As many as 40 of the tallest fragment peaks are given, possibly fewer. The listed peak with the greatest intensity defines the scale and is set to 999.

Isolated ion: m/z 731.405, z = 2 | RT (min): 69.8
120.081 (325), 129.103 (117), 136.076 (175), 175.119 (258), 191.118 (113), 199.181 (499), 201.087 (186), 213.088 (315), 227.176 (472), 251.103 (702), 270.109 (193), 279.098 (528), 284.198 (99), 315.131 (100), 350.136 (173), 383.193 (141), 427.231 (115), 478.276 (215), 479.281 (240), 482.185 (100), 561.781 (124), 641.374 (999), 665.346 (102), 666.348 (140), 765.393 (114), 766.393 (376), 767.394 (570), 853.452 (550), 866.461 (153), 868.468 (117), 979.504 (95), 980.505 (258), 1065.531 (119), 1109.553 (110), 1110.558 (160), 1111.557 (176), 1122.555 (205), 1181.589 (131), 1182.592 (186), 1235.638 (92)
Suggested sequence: LILGPDPDPGALQR
Certainty: 0.90
Formula: C65H108N18O20
Explained intensity: 41%
Bonds covered: 6 of 13
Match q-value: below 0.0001
From protein: Thiamine pyrimidine synthase (Pden_4039, A1B9B1)
Protein positions: 250-263
Observed mass: 1460.795 Da
Residues whose order the peaks leave open: P5-D6, P7-D8, P9-Q13
Assigned peaks:
- 175.119: y1
- 641.374: y6
- 853.452: y8
- 427.231: y8^2
- 1065.531: y10
- 1122.555: y11
- 561.781: y11^2
- 1235.638: y12
- 227.176: b2
- 666.348: y13-NH3^2
- 199.181: a2
- 270.109: internal GPD
- 284.198: internal ILG
- 383.193: internal LGPD

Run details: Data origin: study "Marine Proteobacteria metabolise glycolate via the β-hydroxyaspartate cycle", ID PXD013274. The specimen is from Paracoccus denitrificans PD1222. Conditions of this sample: strain: PD1222; material: cells; time: mid-exponential phase; extract: SDS lysate, tryptic peptides (SP3). Proteins were cut into peptides with trypsin. Data acquired on Q Exactive.